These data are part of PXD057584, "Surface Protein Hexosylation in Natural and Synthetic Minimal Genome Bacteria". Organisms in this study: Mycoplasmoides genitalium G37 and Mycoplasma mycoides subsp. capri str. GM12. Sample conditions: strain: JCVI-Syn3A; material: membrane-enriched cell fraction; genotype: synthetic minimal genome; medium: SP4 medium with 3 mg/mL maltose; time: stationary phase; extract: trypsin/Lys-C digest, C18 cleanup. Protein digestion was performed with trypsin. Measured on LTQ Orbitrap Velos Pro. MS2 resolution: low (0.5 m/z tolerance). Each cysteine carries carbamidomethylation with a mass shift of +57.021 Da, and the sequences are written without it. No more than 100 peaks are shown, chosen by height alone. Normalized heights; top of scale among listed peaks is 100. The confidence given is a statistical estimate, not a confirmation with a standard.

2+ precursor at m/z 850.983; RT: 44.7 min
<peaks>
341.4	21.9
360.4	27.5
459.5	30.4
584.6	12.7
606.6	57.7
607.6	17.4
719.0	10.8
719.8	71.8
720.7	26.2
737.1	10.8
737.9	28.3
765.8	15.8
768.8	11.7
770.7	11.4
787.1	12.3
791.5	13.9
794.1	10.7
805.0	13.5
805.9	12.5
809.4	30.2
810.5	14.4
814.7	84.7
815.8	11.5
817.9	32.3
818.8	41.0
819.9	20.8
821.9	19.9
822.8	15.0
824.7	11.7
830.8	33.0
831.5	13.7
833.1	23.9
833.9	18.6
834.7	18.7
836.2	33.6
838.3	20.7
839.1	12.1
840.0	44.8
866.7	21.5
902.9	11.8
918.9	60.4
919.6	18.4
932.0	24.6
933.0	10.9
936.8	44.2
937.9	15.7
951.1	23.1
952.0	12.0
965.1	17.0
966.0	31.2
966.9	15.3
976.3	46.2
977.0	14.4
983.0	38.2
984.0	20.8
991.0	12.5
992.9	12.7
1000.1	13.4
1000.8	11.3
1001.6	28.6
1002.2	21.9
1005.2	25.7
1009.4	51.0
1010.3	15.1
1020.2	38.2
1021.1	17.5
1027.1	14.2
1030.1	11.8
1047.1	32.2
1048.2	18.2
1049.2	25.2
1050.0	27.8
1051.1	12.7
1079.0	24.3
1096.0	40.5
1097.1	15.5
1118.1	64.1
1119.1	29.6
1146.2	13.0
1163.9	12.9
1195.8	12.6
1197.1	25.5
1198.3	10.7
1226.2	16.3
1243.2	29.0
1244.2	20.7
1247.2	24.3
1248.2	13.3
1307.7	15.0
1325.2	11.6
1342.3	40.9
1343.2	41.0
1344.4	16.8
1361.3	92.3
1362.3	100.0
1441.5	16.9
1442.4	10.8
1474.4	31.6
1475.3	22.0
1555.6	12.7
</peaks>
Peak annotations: y3 +VNK = 360.4, y4 +V = 459.5, y5 +F = 606.6, y6 +L = 719.8, y7 +V = 818.8, y8 +L = 932.0, y9 +D = 1047.1, y10 +A = 1118.1, y13++ +INE = 737.9, b3 +NLI = 341.4, b5 +NE = 584.6, b7 +AD = 770.7, b9 +LV = 983.0, b10 +L = 1096.0, b10-NH3 = 1079.0, y5 iso1 = 607.6, y6 iso1 = 720.7, y7 iso1 = 819.9, y8 iso1 = 933.0, b9 iso1 = 984.0, y9 iso1 = 1048.2, b10 iso1 = 1097.1, y10 iso1 = 1119.1
Best hit: NLINEADLVLFVVNK
Probability: 0.99
Not ruled out: none
Mods: none | Theoretical neutral mass: 1699.9509 Da | Intensity explained: 27% | Cleavages seen: 10 of 14 | Protein: tRNA modification GTPase MnmE (mnmE, Q6MUE7) | Observed mass: 1699.951 Da | Order not fixed by the main ion series: N1-L2, N4-E5, V13-K15